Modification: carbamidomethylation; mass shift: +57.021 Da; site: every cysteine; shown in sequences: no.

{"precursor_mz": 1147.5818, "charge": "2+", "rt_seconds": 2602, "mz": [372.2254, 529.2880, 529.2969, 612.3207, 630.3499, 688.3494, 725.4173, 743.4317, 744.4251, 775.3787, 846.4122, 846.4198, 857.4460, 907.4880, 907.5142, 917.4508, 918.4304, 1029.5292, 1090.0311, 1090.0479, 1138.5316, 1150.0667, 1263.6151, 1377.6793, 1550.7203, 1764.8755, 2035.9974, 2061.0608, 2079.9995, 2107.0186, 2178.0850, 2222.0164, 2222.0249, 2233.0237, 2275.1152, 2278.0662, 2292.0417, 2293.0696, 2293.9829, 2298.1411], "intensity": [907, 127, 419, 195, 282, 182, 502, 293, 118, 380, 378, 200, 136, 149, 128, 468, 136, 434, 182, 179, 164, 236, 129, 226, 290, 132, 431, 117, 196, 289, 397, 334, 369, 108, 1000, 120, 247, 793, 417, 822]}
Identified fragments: 372.2254 = y3 +PQK; 688.3494 = y6 +GCV; 775.3787 = y7 +S; 846.4122 = y8 +A; 917.4508 = y9 +A; 1550.7203 = y15; 1764.8755 = y17 +TL; 529.2969 = b5; 630.3499 = b6 +T; 743.4317 = b7 +L; 1029.5292 = b10 +N[Deamidated]GN; 1263.6151 = b12 +AY; 725.4173 = b7-H2O
ID: ITSQVTLN[Deamidated]GNAYIAASGCVPQK selected as M+1 (strong)
Chemical formula: C98H161N27O34S | Calculated mass: 2292.1420 Da | Matched intensity: 38% | Bond coverage: 10 of 21 | Order not fixed by the main ion series: I1-V5, N8-N10, A11-Y12, G17-V19, P20-K22

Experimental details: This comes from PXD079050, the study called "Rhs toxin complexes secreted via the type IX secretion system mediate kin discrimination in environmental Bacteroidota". The sample is from Chryseobacterium nematophagum. Experimental condition: material: culture supernatant (secreted proteins); genotype: wild type; time: overnight culture; extract: TCA precipitation. The digestion used trypsin. Tandem mass spectra were obtained on timsTOF HT.